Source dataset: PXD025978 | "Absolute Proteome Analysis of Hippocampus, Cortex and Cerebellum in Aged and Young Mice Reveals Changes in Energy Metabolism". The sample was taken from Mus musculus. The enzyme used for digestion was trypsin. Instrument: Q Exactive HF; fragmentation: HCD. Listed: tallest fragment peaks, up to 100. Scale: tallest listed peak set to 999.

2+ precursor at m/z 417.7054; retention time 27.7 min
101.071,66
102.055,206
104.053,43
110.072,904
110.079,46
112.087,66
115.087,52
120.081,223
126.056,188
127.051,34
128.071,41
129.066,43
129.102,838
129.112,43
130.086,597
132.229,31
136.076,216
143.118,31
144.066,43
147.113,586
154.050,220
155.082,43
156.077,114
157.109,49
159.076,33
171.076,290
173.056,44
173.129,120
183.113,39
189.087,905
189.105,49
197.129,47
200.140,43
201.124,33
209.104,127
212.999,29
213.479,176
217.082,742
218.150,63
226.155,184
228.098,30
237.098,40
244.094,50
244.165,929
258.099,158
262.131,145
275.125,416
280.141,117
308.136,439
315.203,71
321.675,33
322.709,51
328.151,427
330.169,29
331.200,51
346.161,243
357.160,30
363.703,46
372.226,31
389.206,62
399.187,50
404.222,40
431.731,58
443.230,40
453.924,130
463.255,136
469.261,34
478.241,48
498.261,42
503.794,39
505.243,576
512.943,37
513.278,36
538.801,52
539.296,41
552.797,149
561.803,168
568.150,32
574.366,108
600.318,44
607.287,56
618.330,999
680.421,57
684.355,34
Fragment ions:
- immonium E, 102.055
- y1-H2O, 129.102
- y1-NH3, 130.086
- y1, 147.113
- a2, 189.087
- b2, 217.082
- y2-H2O, 226.155
- y2, 244.165
- y3, 315.203
- b3, 330.169
- b4-H2O, 399.187
- y5, 505.243
- y6-H2O, 600.318
- y6, 618.330
Leading candidate: SELSCAPK, highly likely, 95%
Modified residues: none; Elemental formula: C34H59N9O13S; Precursor error: +1.1 ppm; Matched intensity: 48%; Cleavages seen: 5 of 7; Organism: Mus musculus; Residues the ladder does not order: S1-E2, S4-C5